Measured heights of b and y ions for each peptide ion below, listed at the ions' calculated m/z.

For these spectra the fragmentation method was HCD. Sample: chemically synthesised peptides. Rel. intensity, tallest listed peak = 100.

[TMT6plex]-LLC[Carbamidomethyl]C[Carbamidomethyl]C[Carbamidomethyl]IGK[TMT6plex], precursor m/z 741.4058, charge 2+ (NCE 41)
343.254 100 b1+
376.276 59 y1+
433.297 78 y2+
456.338 47 b2+
546.381 32 y3+
616.369 20 b3+
706.412 23 y4+
776.400 15 b4+
866.443 27 y5+
936.430 32 b5+
1026.473 34 y6+
1049.514 15 b6+
1106.536 12 b7+
1139.557 31 y7+

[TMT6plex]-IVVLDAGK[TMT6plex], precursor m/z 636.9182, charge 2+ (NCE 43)
343.254 100 b1+
376.276 17 y1+
433.297 21 y2+
442.323 67 b2+
504.334 43 y3+
541.391 26 b3+
619.361 15 y4+
654.475 5 b4+
732.445 12 y5+
769.502 16 b5+
831.514 8 y6+
840.539 2 b6+
930.582 6 y7+

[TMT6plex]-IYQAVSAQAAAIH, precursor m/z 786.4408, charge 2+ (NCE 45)
156.077 100 y1+
269.161 6 y2+
340.198 1 y3+
343.254 28 b1+
506.318 22 b2+
634.376 44 b3+
705.413 51 b4+
804.482 19 b5+
891.514 12 b6+
962.551 4 b7+
1090.609 3 b8+

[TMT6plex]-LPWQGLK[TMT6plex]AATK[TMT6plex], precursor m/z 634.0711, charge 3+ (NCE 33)
343.254 58 b1+
376.276 4 y1+
477.323 4 y2+
488.831 5 y5++
545.373 2 y6++
548.361 5 y3+
573.884 11 y7++
619.398 15 y4+
626.386 2 b3+
637.913 11 y8++
641.408 9 b7++
676.926 5 b8++
712.445 3 b9++
730.953 5 y9++
754.445 2 b4+
762.969 2 b10++
779.479 100 y10++
811.466 1 b5+
924.550 1 b6+
976.656 1 y5+

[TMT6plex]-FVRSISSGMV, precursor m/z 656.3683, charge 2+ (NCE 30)
118.086 7 y1+
249.127 14 y2+
377.239 10 b1+
393.180 3 y4+
416.766 8 b5++
460.282 11 b6++
476.307 4 b2+
480.212 4 y5+
503.798 12 b7++
532.309 33 b8++
597.829 100 b9++
719.440 3 b4+
832.524 4 b5+
836.429 4 y8+
919.556 3 b6+
935.498 8 y9+
1006.588 5 b7+
1063.610 12 b8+
1194.650 5 b9+

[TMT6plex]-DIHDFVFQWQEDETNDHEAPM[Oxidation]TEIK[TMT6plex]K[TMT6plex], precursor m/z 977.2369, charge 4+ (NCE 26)
478.756 50 b6++
616.319 100 b8++
660.902 50 y7++
710.367 50 b4+
956.504 100 b6+

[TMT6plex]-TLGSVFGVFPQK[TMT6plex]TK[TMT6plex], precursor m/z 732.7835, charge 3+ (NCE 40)
331.218 45 b1+
376.276 26 y1+
417.794 5 y3++
444.302 21 b2+
477.323 27 y2+
481.824 4 y4++
501.323 21 b3+
530.350 70 y5++
588.355 65 b4+
603.884 34 y6++
653.418 3 y7++
681.929 8 y8++
687.424 70 b5+
755.463 8 y9++
804.997 3 y10++
834.492 23 b6+
848.514 3 y11++
860.514 6 b12++
877.024 3 y12++
891.514 100 b7+
933.566 4 y13++
990.582 49 b8+
1059.693 84 y5+
1137.651 21 b9+
1206.761 30 y6+
1305.829 3 y7+
1362.851 12 y8+
1509.919 5 y9+

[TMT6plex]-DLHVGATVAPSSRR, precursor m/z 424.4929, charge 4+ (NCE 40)
169.100 1 y4+++
175.119 33 y1+
298.174 32 b3++
301.672 19 y5++
331.220 1 y2+
337.191 18 y6++
345.197 91 b1+
347.708 4 b4++
376.219 12 b5++
386.725 6 y7++
411.737 7 b6++
413.230 1 y12+++
418.252 1 y3+
437.249 10 y8++
458.281 100 b2+
462.261 3 b7++
472.767 8 y9++
501.278 41 y10++
505.284 3 y4+
550.812 13 y11++
595.340 27 b3+
602.337 16 y5+
673.374 7 y6+
772.442 2 y7+

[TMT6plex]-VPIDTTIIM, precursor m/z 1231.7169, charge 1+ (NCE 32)
329.239 100 b1+
426.291 8 b2+
539.375 15 b3+
654.402 79 b4+
755.450 28 b5+
856.498 66 b6+
903.486 11 y8+
969.582 72 b7+
1082.666 42 b8+

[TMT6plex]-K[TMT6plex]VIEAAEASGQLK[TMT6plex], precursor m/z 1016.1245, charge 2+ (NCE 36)
376.276 100 y1+
489.360 40 y2+
587.428 71 b1+
600.374 14 b7++
617.418 9 y3+
635.892 10 b8++
674.440 24 y4+
679.408 10 b9++
686.497 37 b2+
761.472 23 y5+
771.948 10 b11++
799.581 31 b3+
828.490 5 b12++
832.509 25 y6+
928.623 42 b4+
961.552 11 y7+
999.660 24 b5+
1032.589 17 y8+
1070.697 16 b6+
1103.626 20 y9+
1199.740 20 b7+
1232.668 17 y10+
1270.777 10 b8+
1345.752 9 y11+
1357.809 5 b9+
1444.821 7 y12+
1542.889 6 b11+